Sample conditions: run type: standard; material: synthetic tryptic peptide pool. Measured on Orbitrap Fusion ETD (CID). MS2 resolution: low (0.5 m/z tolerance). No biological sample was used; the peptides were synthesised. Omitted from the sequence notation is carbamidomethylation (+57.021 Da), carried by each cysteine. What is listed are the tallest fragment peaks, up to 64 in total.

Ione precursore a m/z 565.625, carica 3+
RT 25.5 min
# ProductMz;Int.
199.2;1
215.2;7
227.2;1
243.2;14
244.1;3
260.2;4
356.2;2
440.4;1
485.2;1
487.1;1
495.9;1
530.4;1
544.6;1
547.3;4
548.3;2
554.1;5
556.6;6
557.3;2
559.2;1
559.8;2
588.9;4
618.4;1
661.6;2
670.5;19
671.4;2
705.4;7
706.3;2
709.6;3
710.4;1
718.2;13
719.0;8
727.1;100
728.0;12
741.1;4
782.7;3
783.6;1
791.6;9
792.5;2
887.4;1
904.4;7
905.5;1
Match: LELYKNTQSNEDLK
Estimated probability: 99%
Chemical formula: C73H119N19O27
Monoisotopic mass: 1693.8523 Da
Cleavages seen: 6 of 13
Order taken from the database: K5-Q8, S9-D12, L13-K14
Annotated peaks: y2 = 260.2, y6 = 705.4, y10++ = 588.9, y11++ = 670.5, y12++ = 727.1, y13++ = 791.6, b2 = 243.2, b3 = 356.2, b12-H2O++ = 709.6, a2 = 215.2, b12++ or y12-H2O++ = 718.2, y6 M+1 = 706.3